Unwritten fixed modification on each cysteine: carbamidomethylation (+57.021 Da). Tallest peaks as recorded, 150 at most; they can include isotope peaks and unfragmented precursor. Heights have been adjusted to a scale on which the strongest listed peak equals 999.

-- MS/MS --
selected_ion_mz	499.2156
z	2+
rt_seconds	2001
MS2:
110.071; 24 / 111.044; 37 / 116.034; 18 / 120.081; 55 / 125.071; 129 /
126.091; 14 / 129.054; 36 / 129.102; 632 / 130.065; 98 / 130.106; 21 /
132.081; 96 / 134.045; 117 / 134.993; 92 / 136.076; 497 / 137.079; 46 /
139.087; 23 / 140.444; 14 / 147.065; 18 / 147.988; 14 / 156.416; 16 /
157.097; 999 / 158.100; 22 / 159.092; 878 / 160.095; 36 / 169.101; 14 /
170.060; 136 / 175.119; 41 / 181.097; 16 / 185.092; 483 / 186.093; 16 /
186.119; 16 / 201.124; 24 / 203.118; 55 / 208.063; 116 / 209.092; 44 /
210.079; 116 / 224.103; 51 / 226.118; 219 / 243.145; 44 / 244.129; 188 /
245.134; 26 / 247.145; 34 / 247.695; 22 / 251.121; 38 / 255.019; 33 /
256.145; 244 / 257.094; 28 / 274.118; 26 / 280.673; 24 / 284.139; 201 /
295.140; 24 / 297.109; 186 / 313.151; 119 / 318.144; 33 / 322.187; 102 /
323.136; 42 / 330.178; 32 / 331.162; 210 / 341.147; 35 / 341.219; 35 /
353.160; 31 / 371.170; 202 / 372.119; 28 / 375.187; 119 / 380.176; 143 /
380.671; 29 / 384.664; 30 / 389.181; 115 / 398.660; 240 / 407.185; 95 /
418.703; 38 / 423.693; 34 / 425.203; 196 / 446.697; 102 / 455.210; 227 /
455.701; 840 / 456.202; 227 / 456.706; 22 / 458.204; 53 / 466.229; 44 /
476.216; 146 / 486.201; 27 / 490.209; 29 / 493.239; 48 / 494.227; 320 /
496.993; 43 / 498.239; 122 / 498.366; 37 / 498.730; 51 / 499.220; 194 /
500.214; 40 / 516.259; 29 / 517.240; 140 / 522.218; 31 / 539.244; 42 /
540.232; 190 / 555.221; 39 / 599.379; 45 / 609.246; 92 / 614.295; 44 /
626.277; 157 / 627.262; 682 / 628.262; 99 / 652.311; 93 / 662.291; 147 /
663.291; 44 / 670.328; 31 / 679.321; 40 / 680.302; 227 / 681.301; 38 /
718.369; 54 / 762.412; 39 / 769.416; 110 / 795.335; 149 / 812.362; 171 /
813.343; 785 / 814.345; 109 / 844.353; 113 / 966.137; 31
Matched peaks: 157.097 -> a2; 159.092 -> W immonium; 455.701 -> y7++; 813.343 -> y6; 627.262 -> y5; 136.076 -> Y immonium; 185.092 -> b2; 494.227 -> internal SN(+0.98)KY; 256.145 -> internal PW-CO; 398.660 -> y6-NH3++; 456.202 -> y7++ M+1; 331.162 -> internal SN(+0.98)K; 371.170 -> b3; 284.139 -> internal PW; 425.203 -> y3; 499.220 -> prec++; 540.232 -> y4; 244.129 -> internal N(+0.98)K; 297.109 -> y2; 795.335 -> y6-H2O; 517.240 -> internal WSN(+0.98)K; 313.151 -> internal SN(+0.98)K-H2O; 134.045 -> y1; 814.345 -> y6 M+1; 446.697 -> y7-H2O++; 628.262 -> y5 M+1; 609.246 -> y5-H2O; 458.204 -> b4; 137.079 -> Y immonium M+1; 614.295 -> internal PWSN(+0.98)K; 555.221 -> b5-H2O; 160.095 -> W immonium M+1; 423.693 -> b7-H2O++; 522.218 -> y4-H2O; 353.160 -> b3-H2O; 490.209 -> prec-H2O++; 486.201 -> internal PWSN(+0.98); 245.134 -> internal N(+0.98)K M+1; 274.118 -> internal WS; 158.100 -> a2 M+1; 456.706 -> y7++ M+2; 116.034 -> y1-H2O; 186.093 -> b2 M+1
Proposed sequence: SPWSN(+0.98)KYD (firm)
Mods: deamidation on N5; Precursor error: -2.2 ppm; Protein: F-actin-capping protein subunit beta (CAPZB, P47756); Position in protein: 73-80; Protein's organism: Homo sapiens; Residues whose order the peaks leave open: none

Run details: The analysed material came from Homo sapiens. Fragmentation mode: HCD.